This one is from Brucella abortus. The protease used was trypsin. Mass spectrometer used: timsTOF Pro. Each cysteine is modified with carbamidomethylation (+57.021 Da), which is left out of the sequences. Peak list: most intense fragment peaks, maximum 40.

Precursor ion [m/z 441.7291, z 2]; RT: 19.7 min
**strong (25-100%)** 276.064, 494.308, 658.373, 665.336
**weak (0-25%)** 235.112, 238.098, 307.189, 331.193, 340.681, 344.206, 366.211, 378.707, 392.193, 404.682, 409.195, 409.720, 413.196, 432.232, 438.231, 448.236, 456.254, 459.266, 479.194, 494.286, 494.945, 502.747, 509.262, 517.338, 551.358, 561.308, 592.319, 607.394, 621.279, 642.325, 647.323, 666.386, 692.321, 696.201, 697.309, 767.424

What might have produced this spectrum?
DCLPHLK
Posterior probability: 0.95
Other possibilities: -

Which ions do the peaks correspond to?
276.064 → b2
494.308 → y4
607.394 → y5
767.424 → y6

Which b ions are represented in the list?
b2.

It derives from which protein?
Glutamine--fructose-6-phosphate aminotransferase [isomerizing] (glmS, Q577Y1), residues 147 to 153.

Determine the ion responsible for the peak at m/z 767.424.
Identity of m/z 767.424: y6 - the last 6 residues (CLPHLK), charge 1+.

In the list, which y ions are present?
y4, y5 and y6.